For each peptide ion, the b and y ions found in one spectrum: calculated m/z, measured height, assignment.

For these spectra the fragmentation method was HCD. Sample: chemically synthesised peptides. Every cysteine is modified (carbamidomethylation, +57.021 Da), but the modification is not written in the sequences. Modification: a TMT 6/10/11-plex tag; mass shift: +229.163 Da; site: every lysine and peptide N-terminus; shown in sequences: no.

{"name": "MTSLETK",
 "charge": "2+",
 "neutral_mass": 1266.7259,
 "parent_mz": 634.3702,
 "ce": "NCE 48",
 "mz": [361.211, 376.276, 462.258, 477.323, 549.290, 606.366, 662.374, 719.450, 791.417, 806.482, 892.465, 907.530],
 "int": [100, 68, 58, 59, 91, 27, 28, 8, 25, 8, 5, 10],
 "annotation": ["b1", "y1", "b2", "y2", "b3", "y3", "b4", "y4", "b5", "y5", "b6", "y6"]}

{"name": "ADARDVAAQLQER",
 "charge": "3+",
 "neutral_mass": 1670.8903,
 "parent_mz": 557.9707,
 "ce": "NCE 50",
 "mz": [175.119, 301.207, 304.162, 322.190, 379.703, 416.234, 429.238, 432.220, 464.756, 487.271, 500.275, 545.304, 564.304, 628.839, 643.372, 673.363, 744.400, 758.399, 815.437, 857.468, 914.505, 928.505, 999.542, 1029.532, 1127.601],
 "int": [92, 28, 12, 10, 34, 100, 10, 10, 23, 20, 14, 12, 11, 4, 1, 7, 14, 2, 18, 1, 9, 3, 3, 6, 2],
 "annotation": ["y1", "b1", "y2", "b4^2", "b5^2", "b2", "b6^2", "y3", "b7^2", "b3", "b8^2", "y4", "b9^2", "y11^2", "b4", "y5", "y6", "b5", "y7", "b6", "y8", "b7", "b8", "y9", "b9"]}

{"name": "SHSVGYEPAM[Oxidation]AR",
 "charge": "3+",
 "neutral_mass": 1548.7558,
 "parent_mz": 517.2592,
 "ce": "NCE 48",
 "mz": [175.119, 227.634, 246.156, 271.150, 281.144, 317.202, 320.684, 349.195, 393.191, 454.261, 464.229, 541.293, 561.281, 640.362, 690.324, 697.383, 860.446],
 "int": [39, 100, 24, 85, 4, 60, 6, 27, 6, 97, 12, 61, 21, 9, 1, 21, 1],
 "annotation": ["y1", "b2^2", "y2", "b3^2", "y5^2", "b1", "b4^2", "b5^2", "y3", "b2", "y4", "b3", "y5", "b4", "y6", "b5", "b6"]}

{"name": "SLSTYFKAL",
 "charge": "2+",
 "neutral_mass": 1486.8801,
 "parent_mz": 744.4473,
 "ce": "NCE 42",
 "mz": [317.202, 430.286, 517.318, 560.397, 618.366, 643.381, 678.900, 707.465, 781.429, 870.529, 928.498, 971.576, 1058.608, 1171.692],
 "int": [100, 43, 43, 31, 46, 18, 6, 22, 34, 11, 18, 7, 11, 6],
 "annotation": ["b1", "b2", "b3", "y3", "b4", "b7^2", "b8^2", "y4", "b5", "y5", "b6", "y6", "y7", "y8"]}

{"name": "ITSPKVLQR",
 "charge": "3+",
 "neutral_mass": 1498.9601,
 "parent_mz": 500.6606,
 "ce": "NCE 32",
 "mz": [175.119, 303.178, 343.254, 416.262, 444.302, 485.324, 493.326, 515.330, 528.840, 531.334, 542.860, 579.364, 599.402, 663.431, 969.641, 1056.673, 1157.720],
 "int": [60, 3, 16, 5, 10, 18, 87, 5, 22, 11, 76, 62, 83, 100, 4, 4, 3],
 "annotation": ["y1", "y2", "b1", "y3", "b2", "y6^2", "b5^2", "y4", "y7^2", "b3", "b6^2", "y8^2", "b7^2", "b8^2", "y6", "y7", "y8"]}

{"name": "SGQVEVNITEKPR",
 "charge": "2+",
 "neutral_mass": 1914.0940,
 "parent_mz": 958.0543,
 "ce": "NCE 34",
 "mz": [175.119, 272.172, 317.202, 374.224, 502.282, 601.351, 629.430, 730.393, 758.472, 822.472, 829.462, 859.520, 870.998, 943.505, 972.604, 1056.589, 1086.647, 1185.715, 1286.679, 1314.758, 1413.826, 1598.906],
 "int": [18, 50, 47, 26, 100, 56, 82, 91, 12, 47, 38, 35, 12, 50, 9, 26, 38, 38, 26, 35, 18, 12],
 "annotation": ["y1", "y2", "b1", "b2", "b3", "b4", "y3", "b5", "y4", "b11^2", "b6", "y5", "b12^2", "b7", "y6", "b8", "y7", "y8", "b10", "y9", "y10", "y12"]}

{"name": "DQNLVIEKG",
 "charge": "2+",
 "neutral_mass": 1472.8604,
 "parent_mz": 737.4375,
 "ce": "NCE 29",
 "mz": [345.197, 433.297, 473.256, 562.340, 587.299, 675.424, 699.922, 774.492, 799.451, 887.576, 912.535, 1001.619, 1041.578, 1129.678],
 "int": [100, 73, 32, 56, 47, 76, 95, 52, 77, 17, 28, 16, 28, 20],
 "annotation": ["b1", "y2", "b2", "y3", "b3", "y4", "b8^2", "y5", "b5", "y6", "b6", "y7", "b7", "y8"]}

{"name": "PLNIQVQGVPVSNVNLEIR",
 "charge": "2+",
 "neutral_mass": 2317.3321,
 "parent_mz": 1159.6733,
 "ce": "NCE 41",
 "mz": [175.119, 288.203, 327.223, 417.246, 440.307, 530.330, 554.350, 644.373, 667.434, 743.441, 795.493, 857.484, 894.561, 944.516, 1022.620, 1079.641, 1140.637, 1178.709, 1239.706, 1296.727, 1424.786, 1523.854, 1651.913, 1879.040],
 "int": [37, 33, 5, 4, 46, 5, 100, 5, 31, 5, 44, 4, 14, 6, 9, 13, 14, 5, 2, 7, 4, 3, 2, 1],
 "annotation": ["y1", "y2", "b1", "y3", "b2", "y4", "b3", "y5", "b4", "y6", "b5", "y7", "b6", "y8", "b7", "b8", "y10", "b9", "y11", "y12", "y13", "y14", "y15", "y17"]}